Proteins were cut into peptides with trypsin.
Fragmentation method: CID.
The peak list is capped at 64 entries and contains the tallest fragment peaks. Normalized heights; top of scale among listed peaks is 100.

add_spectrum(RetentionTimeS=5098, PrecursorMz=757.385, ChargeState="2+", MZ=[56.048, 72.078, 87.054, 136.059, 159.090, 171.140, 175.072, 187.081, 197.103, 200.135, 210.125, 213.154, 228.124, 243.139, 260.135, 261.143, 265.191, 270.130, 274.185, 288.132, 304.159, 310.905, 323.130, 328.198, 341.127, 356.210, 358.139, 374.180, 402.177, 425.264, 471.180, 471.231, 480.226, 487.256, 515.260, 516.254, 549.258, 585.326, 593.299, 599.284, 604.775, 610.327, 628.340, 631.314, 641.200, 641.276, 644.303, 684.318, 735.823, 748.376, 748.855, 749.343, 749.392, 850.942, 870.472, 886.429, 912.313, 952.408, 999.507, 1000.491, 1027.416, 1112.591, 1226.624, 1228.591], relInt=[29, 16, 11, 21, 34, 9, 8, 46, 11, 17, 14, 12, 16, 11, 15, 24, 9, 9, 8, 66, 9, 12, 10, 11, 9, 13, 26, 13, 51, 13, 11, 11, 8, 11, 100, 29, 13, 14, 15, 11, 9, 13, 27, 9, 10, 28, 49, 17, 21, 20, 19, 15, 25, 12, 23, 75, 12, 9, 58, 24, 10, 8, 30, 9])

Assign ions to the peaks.
87.054 -> N immonium, 159.090 -> W immonium, 260.135 -> a2, 288.132 -> b2, 304.159 -> y2, 374.180 -> a3, 402.177 -> b3, 515.260 -> b4, 610.327 -> b5-H2O, 628.340 -> b5, 644.303 -> y5, 748.376 -> precursor-H2O^2, 870.472 -> b7, 886.429 -> y7, 999.507 -> b8, 1112.591 -> y9, 1226.624 -> y10

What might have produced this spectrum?
TWNLLELEPNER
Estimated confidence: 99%

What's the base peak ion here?
For m/z 515.260, the assignment is b4: the first 4 residues (TWNL), charge 1+.

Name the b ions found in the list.
b2, b3, b4, b5, b7 and b8.